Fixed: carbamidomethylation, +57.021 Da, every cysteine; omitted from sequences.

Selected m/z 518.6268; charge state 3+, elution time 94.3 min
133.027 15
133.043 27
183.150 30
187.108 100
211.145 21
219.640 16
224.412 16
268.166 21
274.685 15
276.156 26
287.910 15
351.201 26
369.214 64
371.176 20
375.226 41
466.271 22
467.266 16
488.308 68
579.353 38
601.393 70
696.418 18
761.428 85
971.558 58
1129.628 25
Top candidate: DVPLGTPLCIIVEK
How sure: 99%
Modified residues: only the fixed ones
Monoisotopic mass: 1552.8535 Da
Backbone bonds with an ion: 7 of 13
Order taken from the database: D1-L4, G5-T6, P7-L8, E13-K14
Labelled peaks:
133.027 15 ?
133.043 27 immonium C(cam)
183.150 30 internal PL-CO
187.108 100 a2
211.145 21 internal PL
219.640 16 ?
224.412 16 ?
268.166 21 internal PLG
274.685 15 ?
276.156 26 y2
287.910 15 ?
351.201 26 ?
369.214 64 internal PLGT
371.176 20 internal PLC
375.226 41 y3
466.271 22 ?
467.266 16 ?
488.308 68 y4
579.353 38 internal PLGTPL
601.393 70 y5
696.418 18 ?
761.428 85 y6
971.558 58 y8
1129.628 25 y10

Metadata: The material is from Rattus norvegicus. Proteolysis: trypsin. Peptides were fragmented with HCD and the spectra were recorded on Orbitrap Exploris 480.